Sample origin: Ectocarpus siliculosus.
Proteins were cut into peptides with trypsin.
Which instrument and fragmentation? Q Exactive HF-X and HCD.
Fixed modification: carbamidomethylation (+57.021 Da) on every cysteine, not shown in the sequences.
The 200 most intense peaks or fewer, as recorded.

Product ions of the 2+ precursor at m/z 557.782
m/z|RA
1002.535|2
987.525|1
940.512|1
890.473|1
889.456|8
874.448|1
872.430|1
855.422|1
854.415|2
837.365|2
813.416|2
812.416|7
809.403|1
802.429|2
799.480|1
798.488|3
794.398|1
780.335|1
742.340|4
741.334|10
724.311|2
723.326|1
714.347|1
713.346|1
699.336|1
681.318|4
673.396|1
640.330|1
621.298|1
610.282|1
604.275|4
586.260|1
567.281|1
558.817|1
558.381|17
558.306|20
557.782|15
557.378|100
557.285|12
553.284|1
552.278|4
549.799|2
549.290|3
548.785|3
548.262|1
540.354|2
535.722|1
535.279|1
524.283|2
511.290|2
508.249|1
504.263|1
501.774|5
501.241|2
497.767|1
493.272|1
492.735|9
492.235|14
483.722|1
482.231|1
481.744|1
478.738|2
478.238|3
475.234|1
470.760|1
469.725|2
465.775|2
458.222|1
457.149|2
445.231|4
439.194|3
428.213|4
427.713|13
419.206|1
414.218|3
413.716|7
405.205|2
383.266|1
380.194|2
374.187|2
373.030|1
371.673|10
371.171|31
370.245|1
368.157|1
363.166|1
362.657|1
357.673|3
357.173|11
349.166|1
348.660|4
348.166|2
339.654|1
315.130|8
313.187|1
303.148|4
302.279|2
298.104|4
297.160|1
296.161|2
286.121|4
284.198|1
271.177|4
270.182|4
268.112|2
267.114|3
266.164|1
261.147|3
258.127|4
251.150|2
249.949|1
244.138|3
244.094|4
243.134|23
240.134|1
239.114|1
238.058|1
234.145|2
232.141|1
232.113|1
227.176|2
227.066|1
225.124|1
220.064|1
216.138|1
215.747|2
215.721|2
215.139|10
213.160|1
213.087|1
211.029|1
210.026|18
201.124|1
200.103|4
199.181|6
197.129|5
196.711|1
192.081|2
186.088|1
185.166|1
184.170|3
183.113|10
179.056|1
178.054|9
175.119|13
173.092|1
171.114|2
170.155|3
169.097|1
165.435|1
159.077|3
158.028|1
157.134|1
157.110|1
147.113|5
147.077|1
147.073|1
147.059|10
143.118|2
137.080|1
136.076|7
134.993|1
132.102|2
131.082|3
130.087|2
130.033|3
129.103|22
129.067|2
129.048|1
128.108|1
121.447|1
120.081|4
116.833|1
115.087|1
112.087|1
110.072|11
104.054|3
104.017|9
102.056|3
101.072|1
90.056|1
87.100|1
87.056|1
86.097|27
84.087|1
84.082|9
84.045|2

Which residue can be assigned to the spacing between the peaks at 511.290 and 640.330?
Subtraction gives 129.040, which matches the residue mass of glutamate (E) (129.043).

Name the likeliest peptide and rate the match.
* CK[Methyl]ATEHLEL 99%

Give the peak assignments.
84.045 [E-18 immonium], 86.097 [L/I immonium], 87.100 [L/I immonium M+1], 102.056 [E immonium], 110.072 [H immonium], 132.102 [y1], 243.134 [y2-18], 244.138 [y2-18 M+1], 261.147 [y2], 286.121 [b2-17], 303.148 [b2], 362.657 [b6-17^2+], 368.157 [internal TEH], 371.171 [b6^2+], 371.673 [b6^2+ M+1], 374.187 [b3], 380.194 [internal EHL], 427.713 [b7^2+], 428.213 [b7^2+ M+1], 439.194 [internal ATEH], 475.234 [b4], 483.722 [b8-17^2+], 492.235 [b8^2+], 492.735 [b8^2+ M+1], 493.272 [y4-18], 511.290 [y4], 557.782 [p^2+], 586.260 [b5-18], 604.275 [b5], 640.330 [y5], 723.326 [b6-18], 724.311 [b6-17], 741.334 [b6], 742.340 [b6 M+1], 794.398 [y7-18], 812.416 [y7], 813.416 [y7 M+1], 854.415 [b7], 855.422 [b7 M+1]

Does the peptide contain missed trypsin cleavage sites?
No missed sites.

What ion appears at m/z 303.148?
m/z 303.148 represents b2, namely the first 2 residues (CK), charge 1+.

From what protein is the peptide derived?
Mesencephalic astrocyte-derived neurotrophic factor homolog (Esi_0099_0090, D8LUC3), residues 114 to 122.